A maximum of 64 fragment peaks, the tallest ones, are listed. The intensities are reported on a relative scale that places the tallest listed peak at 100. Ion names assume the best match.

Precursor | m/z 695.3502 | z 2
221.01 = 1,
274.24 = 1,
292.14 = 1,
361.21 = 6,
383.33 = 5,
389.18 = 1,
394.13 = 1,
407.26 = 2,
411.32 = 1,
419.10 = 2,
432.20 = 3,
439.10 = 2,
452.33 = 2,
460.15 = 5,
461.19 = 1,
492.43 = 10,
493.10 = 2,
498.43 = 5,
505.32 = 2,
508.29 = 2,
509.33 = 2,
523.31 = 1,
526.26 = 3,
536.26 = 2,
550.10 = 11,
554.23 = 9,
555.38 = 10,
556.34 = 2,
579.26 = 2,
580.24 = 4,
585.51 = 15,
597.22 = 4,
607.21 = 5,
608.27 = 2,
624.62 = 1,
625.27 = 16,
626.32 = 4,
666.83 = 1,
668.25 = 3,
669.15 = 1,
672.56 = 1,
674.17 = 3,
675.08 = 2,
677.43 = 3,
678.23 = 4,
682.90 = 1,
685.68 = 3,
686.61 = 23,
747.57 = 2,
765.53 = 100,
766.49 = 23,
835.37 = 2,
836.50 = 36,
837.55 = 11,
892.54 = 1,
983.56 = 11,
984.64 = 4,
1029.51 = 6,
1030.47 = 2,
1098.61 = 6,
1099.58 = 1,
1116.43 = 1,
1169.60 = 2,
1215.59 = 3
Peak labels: 361.21 -> y3 | 498.43 -> y4 | 555.38 -> y5 | 765.53 -> y7 | 383.33 -> y7(2+) | 836.50 -> y8 | 983.56 -> y9 | 492.43 -> y9(2+) | 550.10 -> y10(2+) | 585.51 -> y11(2+) | 554.23 -> b5 | 625.27 -> b6 | 835.37 -> b8 | 1029.51 -> b10 | 1215.59 -> b12 | 536.26 -> b5-H2O | 607.21 -> b6-H2O | 526.26 -> a5 | 597.22 -> a6 | 686.61 -> prec-H2O(2+) | 556.34 -> y5 M+1 | 608.27 -> b6-H2O M+1 | 626.32 -> b6 M+1 | 766.49 -> y7 M+1 | 837.55 -> y8 M+1 | 984.64 -> y9 M+1 | 1030.47 -> b10 M+1
Suggested sequence: GYADFAPLGHSVR
P(correct): 0.99
Mods: none | Elemental formula: C63H92N18O18 | Monoisotopic mass: 1388.6837 Da | Matched intensity: 81% | Bonds covered: 9 of 12 | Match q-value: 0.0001 | Precursor neutral mass: 1388.686 Da | Residues the ladder does not order: G1-Y2, P7-L8, S11-V12

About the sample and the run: Species in the dataset: Bathymodiolus thermophilus and Bathymodiolus azoricus. Sample details: material: gill tissue. Enzyme: trypsin. Fragment masses are of low resolution, good to about 0.5 m/z.